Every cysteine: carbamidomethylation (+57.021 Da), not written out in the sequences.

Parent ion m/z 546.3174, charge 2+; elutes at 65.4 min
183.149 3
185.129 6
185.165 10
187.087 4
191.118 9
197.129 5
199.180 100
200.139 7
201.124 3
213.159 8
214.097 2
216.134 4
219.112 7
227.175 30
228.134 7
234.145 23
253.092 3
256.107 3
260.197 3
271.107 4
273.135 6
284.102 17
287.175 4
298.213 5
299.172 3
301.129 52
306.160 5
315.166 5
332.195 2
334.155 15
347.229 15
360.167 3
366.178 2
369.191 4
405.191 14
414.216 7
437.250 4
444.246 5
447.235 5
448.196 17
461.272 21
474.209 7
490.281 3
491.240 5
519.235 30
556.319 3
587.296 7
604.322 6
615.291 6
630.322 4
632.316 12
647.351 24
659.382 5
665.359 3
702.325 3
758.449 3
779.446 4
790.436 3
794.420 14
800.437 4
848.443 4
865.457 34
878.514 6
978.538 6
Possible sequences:
#1 IIAFWNISK	99%
Elemental formula: C54H82N12O12 | Calculated monoisotopic mass: 1090.6175 Da | Mass error: +2.5 ppm | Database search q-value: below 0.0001 | Observed mass: 1090.620 Da | Residues the ladder does not order: S8-K9
Fragment ions:
183.149 3 unassigned
185.129 6 internal-IA
185.165 10 unassigned
187.087 4 unassigned
191.118 9 internal-AF-CO
197.129 5 unassigned
199.180 100 a2
200.139 7 internal-NI-CO
201.124 3 internal-IS
213.159 8 unassigned
214.097 2 unassigned
216.134 4 y2-H2O
219.112 7 internal-AF
227.175 30 b2
228.134 7 internal-NI
234.145 23 y2
253.092 3 unassigned
256.107 3 unassigned
260.197 3 unassigned
271.107 4 unassigned
273.135 6 internal-WN-CO
284.102 17 unassigned
287.175 4 unassigned
298.213 5 b3
299.172 3 unassigned
301.129 52 internal-WN
306.160 5 internal-FW-CO
315.166 5 internal-NIS
332.195 2 internal-IAF
334.155 15 internal-FW
347.229 15 y3
360.167 3 unassigned
366.178 2 unassigned
369.191 4 unassigned
405.191 14 internal-AFW
414.216 7 internal-WNI
437.250 4 unassigned
444.246 5 y4-NH3
447.235 5 unassigned
448.196 17 internal-FWN
461.272 21 y4
474.209 7 unassigned
490.281 3 unassigned
491.240 5 unassigned
519.235 30 internal-AFWN
556.319 3 unassigned
587.296 7 unassigned
604.322 6 unassigned
615.291 6 unassigned
630.322 4 y5-NH3
632.316 12 unassigned
647.351 24 y5
659.382 5 unassigned
665.359 3 unassigned
702.325 3 unassigned
758.449 3 unassigned
779.446 4 unassigned
790.436 3 unassigned
794.420 14 y6
800.437 4 unassigned
848.443 4 unassigned
865.457 34 y7
878.514 6 unassigned
978.538 6 y8

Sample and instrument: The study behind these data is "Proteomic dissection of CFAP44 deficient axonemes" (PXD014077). Source species: Leishmania mexicana MHOM/GT/2001/U1103. The sample: strain: MHOM/GT/2001/U1103 Cas9 T7; material: flagellar skeletons (axonemes) of promastigotes; genotype: parental (Cas9 T7); extract: detergent- and salt-insoluble flagellar skeleton fraction. Proteins were cut into peptides with trypsin. Tandem mass spectra were obtained on Q Exactive by means of HCD fragmentation.